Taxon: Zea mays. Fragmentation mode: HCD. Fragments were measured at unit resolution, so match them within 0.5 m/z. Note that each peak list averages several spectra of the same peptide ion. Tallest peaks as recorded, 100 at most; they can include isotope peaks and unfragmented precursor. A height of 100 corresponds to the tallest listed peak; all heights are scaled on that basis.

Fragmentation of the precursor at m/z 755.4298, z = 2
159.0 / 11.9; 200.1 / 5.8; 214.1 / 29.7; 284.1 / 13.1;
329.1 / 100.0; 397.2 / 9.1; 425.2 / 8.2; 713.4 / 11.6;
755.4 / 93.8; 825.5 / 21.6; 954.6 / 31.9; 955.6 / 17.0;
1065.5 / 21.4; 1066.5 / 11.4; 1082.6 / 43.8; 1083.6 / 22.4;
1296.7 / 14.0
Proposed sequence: VNDVQEILPLLEK
Reliability: probable
Chemical formula: C68H116N16O22; Monoisotopic mass: 1508.8450 Da; Backbone bonds with an ion: 5 of 12; Order not fixed by the main ion series: V1-N2, I7-K13
Peaks accounted for:
- 825.5: y7+
- 954.6: y8+ +E
- 1082.6: y9+ +Q
- 1296.7: y11+ +DV
- 214.1: b2+ +VN
- 329.1: b3+ +D
- 1065.5: y9-NH3+
- 955.6: y8+ isotope
- 1066.5: y9-NH3+ isotope
- 1083.6: y9+ isotope